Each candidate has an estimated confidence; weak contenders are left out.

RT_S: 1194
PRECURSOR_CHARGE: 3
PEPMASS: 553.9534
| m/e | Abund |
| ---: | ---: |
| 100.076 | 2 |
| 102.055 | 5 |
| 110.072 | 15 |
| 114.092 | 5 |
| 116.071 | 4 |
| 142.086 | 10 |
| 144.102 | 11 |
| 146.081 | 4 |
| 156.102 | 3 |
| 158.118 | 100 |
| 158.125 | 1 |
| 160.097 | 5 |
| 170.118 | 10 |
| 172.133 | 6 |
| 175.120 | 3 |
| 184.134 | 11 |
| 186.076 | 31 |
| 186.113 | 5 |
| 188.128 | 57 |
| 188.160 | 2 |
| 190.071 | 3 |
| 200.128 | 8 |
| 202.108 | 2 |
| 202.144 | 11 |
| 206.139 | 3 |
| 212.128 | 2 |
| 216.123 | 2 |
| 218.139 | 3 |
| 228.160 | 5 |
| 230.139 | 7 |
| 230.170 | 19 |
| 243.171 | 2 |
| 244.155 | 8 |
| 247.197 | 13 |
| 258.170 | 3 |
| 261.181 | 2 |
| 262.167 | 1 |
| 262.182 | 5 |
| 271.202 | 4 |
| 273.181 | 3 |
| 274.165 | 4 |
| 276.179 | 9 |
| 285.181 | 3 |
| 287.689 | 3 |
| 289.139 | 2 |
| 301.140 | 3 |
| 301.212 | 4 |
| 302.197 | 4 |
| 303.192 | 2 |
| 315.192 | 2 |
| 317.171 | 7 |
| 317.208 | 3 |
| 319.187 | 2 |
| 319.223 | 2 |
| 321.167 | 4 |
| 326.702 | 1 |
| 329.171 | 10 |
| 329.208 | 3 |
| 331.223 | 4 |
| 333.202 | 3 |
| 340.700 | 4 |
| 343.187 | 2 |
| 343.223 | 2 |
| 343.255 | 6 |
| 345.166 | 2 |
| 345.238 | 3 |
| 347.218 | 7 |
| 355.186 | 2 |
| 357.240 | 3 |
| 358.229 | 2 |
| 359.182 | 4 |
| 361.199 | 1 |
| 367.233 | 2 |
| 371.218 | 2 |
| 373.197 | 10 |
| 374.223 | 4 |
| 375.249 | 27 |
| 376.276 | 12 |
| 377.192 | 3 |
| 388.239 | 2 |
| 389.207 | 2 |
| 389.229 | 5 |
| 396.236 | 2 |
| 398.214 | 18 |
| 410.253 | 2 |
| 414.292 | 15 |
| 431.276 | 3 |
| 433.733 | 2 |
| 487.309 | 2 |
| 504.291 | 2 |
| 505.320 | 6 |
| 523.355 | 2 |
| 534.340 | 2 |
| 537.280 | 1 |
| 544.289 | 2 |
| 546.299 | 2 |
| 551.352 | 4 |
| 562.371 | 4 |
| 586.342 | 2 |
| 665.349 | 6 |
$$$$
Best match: (+229.16)-LAHEDAEC(+57.02)EK(+229.16) (confidence 0.99)
Modified residues: a TMT 6/10/11-plex tag on the N-terminus, carbamidomethylation on C8 and a TMT 6/10/11-plex tag on K10; Elemental formula: C64[13C]8H116N16[15N]2O24S; Theoretical neutral mass: 1658.8340 Da; Precursor error: +2.7 ppm; Protein: ATP-binding cassette sub-family F member 2 (Abcf2, Q99LE6); Species: Mus musculus
Ions assigned: 376.276 -> y1, 505.320 -> y2, 665.349 -> y3, 343.255 -> b1, 414.292 -> b2, 551.352 -> b3, 276.179 -> b3++, 340.700 -> b4++, 398.214 -> b5++, 433.733 -> b6++, 487.309 -> y2-H2O, 244.155 -> y2-H2O++, 389.207 -> b5-H2O++, 523.355 -> a3, 102.055 -> Imm-E, 110.072 -> Imm-H, 230.170 -> tag ion

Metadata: Derived from Mus musculus. Sample conditions: strain: C57BL/6 background; material: tibialis anterior muscle; health: mixed: healthy and Duchenne muscular dystrophy models; time: 80 weeks of age; multiplexed genotypes: wild type, mdx, mdx52 (3 mice each); fraction: IEF fraction 45. Enzymatic digestion was performed using trypsin. Acquisition details: instrument Q Exactive, fragmentation HCD.